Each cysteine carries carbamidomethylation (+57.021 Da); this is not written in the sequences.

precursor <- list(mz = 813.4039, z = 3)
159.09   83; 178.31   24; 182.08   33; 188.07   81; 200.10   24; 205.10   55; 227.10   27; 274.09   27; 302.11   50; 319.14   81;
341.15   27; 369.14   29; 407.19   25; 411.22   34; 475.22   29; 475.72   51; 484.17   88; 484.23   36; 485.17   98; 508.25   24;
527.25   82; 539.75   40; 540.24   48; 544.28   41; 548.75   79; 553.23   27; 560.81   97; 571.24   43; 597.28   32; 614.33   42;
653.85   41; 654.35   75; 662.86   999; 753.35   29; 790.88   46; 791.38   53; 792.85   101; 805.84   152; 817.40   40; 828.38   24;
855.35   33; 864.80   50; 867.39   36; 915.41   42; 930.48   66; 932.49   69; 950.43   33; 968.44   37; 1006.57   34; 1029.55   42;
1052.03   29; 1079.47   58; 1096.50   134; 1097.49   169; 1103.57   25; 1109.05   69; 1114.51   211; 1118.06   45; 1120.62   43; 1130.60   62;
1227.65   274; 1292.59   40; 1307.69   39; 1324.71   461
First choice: QASKEPENTEPPTVIRDNINW, very strong, 99%
Modified residues: none
Chemical formula: C105H164N30O37
Calculated mass: 2437.1874 Da
Cleavages seen: 10 of 20
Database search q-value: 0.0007
Measured neutral mass: 2437.190 Da
Order not shown by the fragments: Q1-A2, S3-E5, P6-E10, R16-I19
Peak labels: 662.86 = y11++; 1324.71 = y11; 1227.65 = y10; 1114.51 = b10; 1097.49 = b10-NH3; 1096.50 = b10-H2O; 159.09 = Imm-W; 527.25 = b5-NH3; 319.14 = y2; 548.75 = b10-H2O++; 654.35 = y11-NH3++; 1109.05 = b20-NH3++; 930.48 = y7; 1130.60 = y9; 205.10 = y1; 302.11 = y2-NH3; 571.24 = int(PENTE); 1029.55 = y8; 614.33 = y10++; 653.85 = y11-H2O++; 544.28 = b5; 817.40 = y6; 1307.69 = y11-NH3; 968.44 = b9-NH3; 867.39 = b8-NH3; 484.23 = b9-H2O++; 597.28 = b11-H2O++; 753.35 = b7-NH3; 1052.03 = b19-NH3++; 341.15 = int(PEN); 227.10 = int(EP); 200.10 = b2

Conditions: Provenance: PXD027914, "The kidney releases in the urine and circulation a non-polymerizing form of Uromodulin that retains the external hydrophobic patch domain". The sample was sourced from Homo sapiens. Conditions of this sample: method: Orbitrap Fusion Lumos, chymotrypsin digest, EThcD. The proteins were cleaved with chymotrypsin. Spectra were acquired by HCD fragmentation.